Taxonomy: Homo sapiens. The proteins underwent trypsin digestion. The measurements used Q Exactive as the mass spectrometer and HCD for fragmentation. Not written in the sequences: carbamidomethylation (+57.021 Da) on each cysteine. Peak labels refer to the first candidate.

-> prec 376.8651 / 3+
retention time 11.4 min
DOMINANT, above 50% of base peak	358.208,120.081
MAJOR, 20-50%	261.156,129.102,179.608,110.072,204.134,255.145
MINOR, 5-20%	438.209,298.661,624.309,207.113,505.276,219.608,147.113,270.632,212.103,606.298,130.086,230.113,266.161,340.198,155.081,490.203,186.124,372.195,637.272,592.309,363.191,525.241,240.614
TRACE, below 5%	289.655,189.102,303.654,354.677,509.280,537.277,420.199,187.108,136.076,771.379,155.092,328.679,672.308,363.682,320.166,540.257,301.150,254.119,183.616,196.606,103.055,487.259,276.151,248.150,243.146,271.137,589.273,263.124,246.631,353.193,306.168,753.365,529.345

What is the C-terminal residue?
That is lysine (K).

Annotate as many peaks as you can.
110.072 (Imm-H) | 120.081 (Imm-F) | 129.102 (y1-H2O) | 130.086 (y1-NH3) | 147.113 (y1) | 155.081 (int PG) | 179.608 (y4++) | 186.124 (y2-H2O) | 187.108 (y2-NH3) | 204.134 (y2) | 212.103 (int PGG) | 219.608 (b4++) | 243.146 (y3-H2O) | 248.150 (b2-H2O) | 261.156 (y3) | 266.161 (b2) | 301.150 (int KGD) | 303.654 (b6-H2O++) | 340.198 (y4-H2O) | 358.208 (y4) | 420.199 (b4-H2O) | 438.209 (b4) | 487.259 (y10-H2O++) | 505.276 (y5) | 509.280 (a5) | 537.277 (b5) | 592.309 (y6) | 606.298 (b6-H2O) | 624.309 (b6) | 753.365 (b7-H2O) | 771.379 (b7)

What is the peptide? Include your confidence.
HKGDVSFPGGK
Probability: 99%
Also possible: none found

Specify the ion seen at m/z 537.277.
The identity of the m/z 537.277 peak is b5: the first 5 residues (HKGDV), charge 1+.

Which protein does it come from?
Mitochondrial coenzyme A diphosphatase NUDT8 (NUDT8, Q8WV74), residues 60 to 70.

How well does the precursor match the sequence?
Compared with the calculated m/z (376.8647), the error amounts to +1.0 ppm.

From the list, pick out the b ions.
b2, b4, b5, b6 and b7.